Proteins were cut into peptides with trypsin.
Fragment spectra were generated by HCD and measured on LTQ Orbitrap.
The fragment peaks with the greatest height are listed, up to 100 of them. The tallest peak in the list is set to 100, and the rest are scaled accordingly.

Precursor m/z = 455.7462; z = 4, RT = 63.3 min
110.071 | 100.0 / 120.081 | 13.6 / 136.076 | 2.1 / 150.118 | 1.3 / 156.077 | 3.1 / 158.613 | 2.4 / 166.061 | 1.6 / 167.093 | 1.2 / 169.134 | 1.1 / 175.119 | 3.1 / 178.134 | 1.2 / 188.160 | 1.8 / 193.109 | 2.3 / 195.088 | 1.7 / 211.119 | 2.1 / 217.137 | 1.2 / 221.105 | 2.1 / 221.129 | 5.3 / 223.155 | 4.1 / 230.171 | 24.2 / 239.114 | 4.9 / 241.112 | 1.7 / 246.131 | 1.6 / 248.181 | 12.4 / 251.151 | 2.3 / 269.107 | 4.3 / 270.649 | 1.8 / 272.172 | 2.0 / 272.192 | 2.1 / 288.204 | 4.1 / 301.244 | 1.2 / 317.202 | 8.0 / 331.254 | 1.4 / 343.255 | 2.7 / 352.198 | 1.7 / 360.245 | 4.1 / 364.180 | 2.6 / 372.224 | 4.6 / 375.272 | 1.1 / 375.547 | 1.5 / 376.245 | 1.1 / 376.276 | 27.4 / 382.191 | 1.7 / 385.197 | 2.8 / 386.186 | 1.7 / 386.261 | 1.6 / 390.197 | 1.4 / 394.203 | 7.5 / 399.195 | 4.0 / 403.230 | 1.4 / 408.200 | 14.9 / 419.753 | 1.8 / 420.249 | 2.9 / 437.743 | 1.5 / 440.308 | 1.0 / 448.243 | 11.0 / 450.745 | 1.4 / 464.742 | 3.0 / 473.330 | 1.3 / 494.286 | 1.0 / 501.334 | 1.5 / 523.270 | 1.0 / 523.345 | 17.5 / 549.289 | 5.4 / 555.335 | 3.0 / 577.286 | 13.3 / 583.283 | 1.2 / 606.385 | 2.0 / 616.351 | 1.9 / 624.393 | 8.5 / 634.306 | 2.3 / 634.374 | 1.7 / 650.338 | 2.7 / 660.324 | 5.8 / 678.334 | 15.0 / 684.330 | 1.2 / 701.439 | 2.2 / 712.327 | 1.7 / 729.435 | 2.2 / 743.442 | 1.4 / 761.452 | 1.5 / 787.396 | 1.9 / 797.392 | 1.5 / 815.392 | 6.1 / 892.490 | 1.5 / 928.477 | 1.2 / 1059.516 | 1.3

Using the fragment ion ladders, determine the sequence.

Neutral mass 1818.956 Da (precursor m/z 455.7462, 4+).

The y ions, taken from the C-terminus, build up from water plus a proton (19.018):
y1 376.276: +357.258 = K(+229.16)
y2 523.345: +147.069 = F
y3 624.393: +101.048 = T
y4 761.452: +137.059 = H
y5 892.490: +131.038 = M
From the final y ion to the full peptide (MH+): 927.47 = a gap, left open

From a start of one proton (1.007), the b ions read from the N-terminal end:
b1 317.202: +316.195 = S with the terminal +229.16
b2 448.243: +131.041 = M
b3 577.286: +129.043 = E
b4 678.334: +101.048 = T
b5 815.392: +137.058 = H
b6 928.477: +113.085 = L/I
b7 1059.516: +131.039 = M

For the matched peptide, (tmt)-SMETHIMHTFK(tmt), the calculated mass is 1818.953 Da. The steps do not tell L from I, so the letters chosen there are not shown by the ladders.

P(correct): 99%
Fragment annotation: 110.071 -> H immonium | 120.081 -> F immonium | 211.119 -> TH-CO internal | 221.105 -> TH-H2O internal | 223.155 -> HI-CO internal | 230.171 -> intact tag | 239.114 -> TH internal | 241.112 -> MH-CO internal | 251.151 -> HI internal | 269.107 -> MH internal | 317.202 -> b1 | 352.198 -> THI internal | 372.224 -> y4-H2O(2+) | 376.276 -> y1 | 382.191 -> HIM internal | 386.186 -> HTF internal | 399.195 -> b5-H2O(2+) | 408.200 -> b5(2+) | 420.249 -> a2 | 437.743 -> y5-H2O(2+) | 448.243 -> b2 | 464.742 -> b6(2+) | 494.286 -> y6-H2O(2+) | 523.345 -> y2 | 549.289 -> a3 | 577.286 -> b3 | 606.385 -> y3-H2O | 624.393 -> y3 | 650.338 -> a4 | 660.324 -> b4-H2O | 678.334 -> b4 | 743.442 -> y4-H2O | 761.452 -> y4 | 787.396 -> a5 | 815.392 -> b5 | 892.490 -> y5 | 928.477 -> b6 | 1059.516 -> b7